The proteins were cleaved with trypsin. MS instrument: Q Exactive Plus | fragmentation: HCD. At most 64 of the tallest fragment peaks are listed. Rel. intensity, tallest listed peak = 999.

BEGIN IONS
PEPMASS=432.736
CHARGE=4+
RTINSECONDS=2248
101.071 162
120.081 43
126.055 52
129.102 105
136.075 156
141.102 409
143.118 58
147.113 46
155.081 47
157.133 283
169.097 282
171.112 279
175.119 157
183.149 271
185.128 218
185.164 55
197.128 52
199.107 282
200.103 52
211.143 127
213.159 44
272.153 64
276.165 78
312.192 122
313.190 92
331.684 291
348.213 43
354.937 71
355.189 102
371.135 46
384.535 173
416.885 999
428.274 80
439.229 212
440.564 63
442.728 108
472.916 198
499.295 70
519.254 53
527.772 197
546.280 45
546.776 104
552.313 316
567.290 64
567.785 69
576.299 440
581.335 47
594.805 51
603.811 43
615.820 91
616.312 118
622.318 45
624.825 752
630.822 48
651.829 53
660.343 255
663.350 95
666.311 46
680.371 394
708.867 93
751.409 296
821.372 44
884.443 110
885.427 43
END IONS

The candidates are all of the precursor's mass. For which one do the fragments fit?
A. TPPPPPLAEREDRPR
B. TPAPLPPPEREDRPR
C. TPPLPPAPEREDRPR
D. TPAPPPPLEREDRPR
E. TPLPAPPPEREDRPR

E (TPLPAPPPEREDRPR). b and y ions matched in the spectrum: 4 for A, 9 for B, 7 for C, 4 for D and 14 for E.

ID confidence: 99%
Peak annotations: 141.102 is internal-PA-CO | 169.097 is internal-PA | 171.112 is a2 | 175.119 is y1 | 183.149 is internal-PL-CO | 199.107 is b2 | 211.143 is internal-PL | 272.153 is y4++ | 312.192 is b3 | 354.937 is y12++++ | 355.189 is y12++++ isotope | 384.535 is y9+++ | 416.885 is y10+++ | 428.274 is y3 | 440.564 is y11+++ | 472.916 is y12+++ | 519.254 is y8-NH3++ | 527.772 is y8++ | 567.290 is y9-H2O++ | 567.785 is y9-NH3++ | 576.299 is y9++ | 615.820 is y10-H2O++ | 616.312 is y10-NH3++ | 624.825 is y10++ | 651.829 is y11-NH3++ | 660.343 is y11++ | 708.867 is y12++
Likely co-fragmented peptide: LAQLYTR, 2+, precursor 432.75. Ions: 185.128 is b2 | 276.165 is y2 | 439.229 is y3 | 552.313 is y4 | 680.371 is y5 | 751.409 is y6